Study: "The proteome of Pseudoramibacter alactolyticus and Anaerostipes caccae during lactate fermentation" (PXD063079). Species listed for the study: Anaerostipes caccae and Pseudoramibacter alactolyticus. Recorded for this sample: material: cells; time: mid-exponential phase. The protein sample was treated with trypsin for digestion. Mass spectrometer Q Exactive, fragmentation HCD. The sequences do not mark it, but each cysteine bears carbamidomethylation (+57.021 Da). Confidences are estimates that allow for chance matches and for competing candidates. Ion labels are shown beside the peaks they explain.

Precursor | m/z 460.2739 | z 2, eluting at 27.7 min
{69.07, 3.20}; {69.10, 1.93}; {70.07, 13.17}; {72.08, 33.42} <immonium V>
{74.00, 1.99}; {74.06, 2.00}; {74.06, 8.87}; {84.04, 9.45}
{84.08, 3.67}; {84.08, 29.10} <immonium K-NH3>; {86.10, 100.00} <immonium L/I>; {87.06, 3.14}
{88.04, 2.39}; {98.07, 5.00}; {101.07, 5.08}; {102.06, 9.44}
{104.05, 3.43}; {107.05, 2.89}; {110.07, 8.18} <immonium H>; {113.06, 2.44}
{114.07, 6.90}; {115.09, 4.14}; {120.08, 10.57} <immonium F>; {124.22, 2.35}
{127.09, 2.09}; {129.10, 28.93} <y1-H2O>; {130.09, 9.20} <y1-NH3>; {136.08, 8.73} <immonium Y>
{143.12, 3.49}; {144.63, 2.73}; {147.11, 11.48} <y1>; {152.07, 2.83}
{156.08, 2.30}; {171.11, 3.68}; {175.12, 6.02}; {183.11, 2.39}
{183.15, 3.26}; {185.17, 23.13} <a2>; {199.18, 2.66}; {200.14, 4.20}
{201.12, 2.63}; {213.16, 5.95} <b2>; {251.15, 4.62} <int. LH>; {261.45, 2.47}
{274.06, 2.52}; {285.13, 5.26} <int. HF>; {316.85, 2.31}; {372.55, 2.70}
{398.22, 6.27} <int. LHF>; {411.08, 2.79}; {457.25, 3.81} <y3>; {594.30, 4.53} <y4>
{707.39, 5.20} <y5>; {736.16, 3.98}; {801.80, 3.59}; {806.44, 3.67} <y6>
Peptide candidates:
1) IVLHFYK | firm
Elemental formula: C47H70N10O9
Monoisotopic mass: 918.5327 Da
Bond coverage: 5 of 6
Organism: Anaerostipes caccae
Stretches of unproven order: F5-Y6